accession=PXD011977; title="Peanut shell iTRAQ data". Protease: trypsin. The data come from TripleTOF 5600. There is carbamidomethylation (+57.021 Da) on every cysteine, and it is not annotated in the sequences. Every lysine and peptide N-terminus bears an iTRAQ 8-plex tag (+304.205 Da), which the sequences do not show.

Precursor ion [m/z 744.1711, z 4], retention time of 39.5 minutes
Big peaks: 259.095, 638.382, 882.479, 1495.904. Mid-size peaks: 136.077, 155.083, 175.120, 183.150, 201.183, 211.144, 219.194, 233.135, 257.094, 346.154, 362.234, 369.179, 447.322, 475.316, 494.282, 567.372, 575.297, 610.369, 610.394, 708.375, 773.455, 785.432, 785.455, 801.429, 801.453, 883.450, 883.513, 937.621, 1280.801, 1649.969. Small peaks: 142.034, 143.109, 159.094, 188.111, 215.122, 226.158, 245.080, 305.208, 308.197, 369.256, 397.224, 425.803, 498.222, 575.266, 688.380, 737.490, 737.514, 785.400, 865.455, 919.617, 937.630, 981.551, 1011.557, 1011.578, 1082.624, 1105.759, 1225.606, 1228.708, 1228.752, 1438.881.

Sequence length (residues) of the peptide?
The peptide has 22 residues.

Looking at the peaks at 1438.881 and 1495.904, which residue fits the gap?
Between the peaks lies a gap of 57.023, matching glycine (G), for which the residue mass is 57.021.

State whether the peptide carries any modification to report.
No modification to report.

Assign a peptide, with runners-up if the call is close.
KLSPVFTGGPGVDEVPPIWVDR
Reliability: confident, 99%

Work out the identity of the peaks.
159.09 -> imm. W; 175.12 -> y1; 308.20 -> int. PPI; 369.18 -> int. PGVD; 369.26 -> b1++; 397.22 -> int. PIW; 425.80 -> b2++; 498.22 -> int. PGVDE; 567.37 -> b5++; 575.30 -> y4; 688.38 -> y5; 737.51 -> b1; 785.43 -> y6; 865.46 -> y7-NH3; 882.48 -> y7; 919.62 -> b3-H2O; 937.63 -> b3; 981.55 -> y8; 1225.61 -> y10; 1280.80 -> b6; 1438.88 -> b8; 1495.90 -> b9; 1649.97 -> b11

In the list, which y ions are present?
y1, y4, y5, y6, y7, y8 and y10.

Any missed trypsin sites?
Yes, 1; the enzyme did not cut after K1.

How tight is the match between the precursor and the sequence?
Theory gives m/z 744.1719; the error is then -1.1 ppm.